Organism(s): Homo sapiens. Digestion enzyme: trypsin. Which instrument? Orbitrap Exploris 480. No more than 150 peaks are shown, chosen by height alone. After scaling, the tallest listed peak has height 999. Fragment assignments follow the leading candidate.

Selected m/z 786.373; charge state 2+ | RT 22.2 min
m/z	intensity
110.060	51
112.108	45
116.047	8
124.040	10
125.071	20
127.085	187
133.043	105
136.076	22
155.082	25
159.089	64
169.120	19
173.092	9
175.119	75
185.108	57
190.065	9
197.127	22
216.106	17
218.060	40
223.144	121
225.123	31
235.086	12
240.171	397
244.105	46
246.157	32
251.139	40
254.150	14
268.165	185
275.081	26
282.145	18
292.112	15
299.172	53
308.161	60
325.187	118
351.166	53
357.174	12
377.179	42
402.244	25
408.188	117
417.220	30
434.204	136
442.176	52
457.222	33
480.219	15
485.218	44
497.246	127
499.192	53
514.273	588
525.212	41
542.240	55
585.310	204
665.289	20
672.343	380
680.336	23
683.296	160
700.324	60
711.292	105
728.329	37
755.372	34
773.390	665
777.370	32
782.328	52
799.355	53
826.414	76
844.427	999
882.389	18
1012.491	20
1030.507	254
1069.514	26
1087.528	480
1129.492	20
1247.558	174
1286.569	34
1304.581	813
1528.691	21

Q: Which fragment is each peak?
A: 844.427 = y(9); 1304.581 = y(13); 773.390 = y(8); 514.273 = y(5); 1087.528 = y(11); 240.171 = a(2); 672.343 = y(7); 1030.507 = y(10); 585.310 = y(6); 127.085 = a(1); 268.165 = b(2); 1247.558 = y(12); 497.246 = y(5)-NH3; 325.187 = b(3); 133.043 = immonium C(cam); 711.292 = b(6)-NH3; 826.414 = y(9)-H2O; 175.119 = y(1); 308.161 = b(3)-NH3; 700.324 = y(14)-H2O^2; 542.240 = b(5); 799.355 = b(7); 782.328 = b(7)-NH3; 485.218 = b(4); 525.212 = b(5)-NH3; 251.139 = b(2)-NH3; 218.060 = GC(+57.02) internal; 1286.569 = y(13)-H2O; 457.222 = a(4); 777.370 = parent-H2O^2; 246.157 = y(2); 417.220 = y(4); 275.081 = GC(+57.02)G internal; 1069.514 = y(11)-H2O; 155.082 = b(1); 1012.491 = y(10)-H2O; 882.389 = b(8)-H2O; 173.092 = AT internal; 190.065 = GC(+57.02)-CO internal

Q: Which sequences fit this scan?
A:
#1 (+26.02)-QLGC(+57.02)GWATSAPGNAR - 85%

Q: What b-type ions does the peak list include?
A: b1, b2, b3, b4, b5 and b7.

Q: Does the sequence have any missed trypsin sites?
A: None were missed.